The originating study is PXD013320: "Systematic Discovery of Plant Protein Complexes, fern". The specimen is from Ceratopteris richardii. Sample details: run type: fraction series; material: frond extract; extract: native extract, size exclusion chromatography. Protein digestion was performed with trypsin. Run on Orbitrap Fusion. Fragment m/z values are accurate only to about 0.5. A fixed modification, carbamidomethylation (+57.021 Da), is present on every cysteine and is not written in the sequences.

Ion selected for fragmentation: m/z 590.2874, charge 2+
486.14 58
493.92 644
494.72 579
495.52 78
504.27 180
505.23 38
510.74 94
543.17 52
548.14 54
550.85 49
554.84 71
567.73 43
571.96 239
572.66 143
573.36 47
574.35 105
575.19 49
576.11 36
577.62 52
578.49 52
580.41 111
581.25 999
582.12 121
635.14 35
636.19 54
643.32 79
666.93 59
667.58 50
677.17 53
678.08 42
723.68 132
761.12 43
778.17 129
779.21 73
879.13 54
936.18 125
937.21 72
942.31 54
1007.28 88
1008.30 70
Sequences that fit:
1. ATAGTTEEMLR	very high
Elemental formula: C47H82N14O19S | Precursor error: +0.1 ppm | Backbone bonds with an ion: 6 of 10 | Observed mass: 1178.560 Da
What each peak is: 504.27: y9^2 | 548.14: y4 | 581.25: precursor-H2O^2 | 677.17: y5 | 761.12: b8 | 778.17: y6 | 779.21: y6 isotope | 936.18: y8 | 937.21: y8 isotope | 1007.28: y9 | 1008.30: y9 isotope